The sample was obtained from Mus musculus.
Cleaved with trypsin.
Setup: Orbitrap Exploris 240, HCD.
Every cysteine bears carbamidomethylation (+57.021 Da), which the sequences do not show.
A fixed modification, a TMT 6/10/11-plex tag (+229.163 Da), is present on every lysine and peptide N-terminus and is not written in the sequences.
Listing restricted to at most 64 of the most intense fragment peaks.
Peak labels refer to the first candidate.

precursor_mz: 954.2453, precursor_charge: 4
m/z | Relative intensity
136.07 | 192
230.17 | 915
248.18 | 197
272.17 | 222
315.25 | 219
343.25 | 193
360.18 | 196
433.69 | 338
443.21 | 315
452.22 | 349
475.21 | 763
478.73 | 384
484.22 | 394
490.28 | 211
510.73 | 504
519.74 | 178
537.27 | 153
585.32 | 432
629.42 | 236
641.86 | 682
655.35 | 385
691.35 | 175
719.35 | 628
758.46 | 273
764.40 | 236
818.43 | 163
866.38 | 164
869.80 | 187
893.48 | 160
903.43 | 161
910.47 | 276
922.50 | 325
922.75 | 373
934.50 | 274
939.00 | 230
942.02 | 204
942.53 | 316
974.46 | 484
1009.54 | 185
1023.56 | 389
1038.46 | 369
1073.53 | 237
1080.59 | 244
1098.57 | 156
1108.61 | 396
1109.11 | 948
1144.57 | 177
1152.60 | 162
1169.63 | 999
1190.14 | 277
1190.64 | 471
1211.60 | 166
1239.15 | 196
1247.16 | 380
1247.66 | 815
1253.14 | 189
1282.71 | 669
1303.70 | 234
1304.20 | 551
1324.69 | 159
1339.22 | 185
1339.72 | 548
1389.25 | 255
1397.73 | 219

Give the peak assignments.
Imm-Y 136.07 | intact tag 230.17 | y2 272.17 | a1 315.25 | b1 343.25 | b2 490.28 | y8 2+ 585.32 | y3 629.42 | y9 2+ 641.86 | b4-CH4SO 655.35 | a4 691.35 | b4 719.35 | y4 758.46 | internal YKQD 764.40 | b5 866.38 | b6-CH4SO 903.43 | y12 2+ 942.02 | y12 2+ isotope 942.53 | b7-CH4SO 974.46 | y13 2+ 1023.56 | b7 1038.46 | b8-CH4SO 1073.53 | y15 2+ 1108.61 | y15 2+ isotope 1109.11 | b9-CH4SO 1144.57 | y8-NH3 1152.60 | y8 1169.63 | y16 2+ 1190.14 | y16 2+ isotope 1190.64 | y17 2+ 1247.16 | y17 2+ isotope 1247.66 | y9 1282.71 | y18 2+ 1303.70 | y18 2+ isotope 1304.20 | y19 2+ 1339.22 | y19 2+ isotope 1339.72 | y10 1397.73

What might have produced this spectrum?
LM(+15.99)NDM(+15.99)TAVALNYGIYKQDLPNAEEKPR
Probability: 99%

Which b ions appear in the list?
b1, b2, b4, b5 and b7.

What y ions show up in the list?
y2, y3, y4, y8, y9, y10, y12, y13, y15, y16, y17, y18 and y19.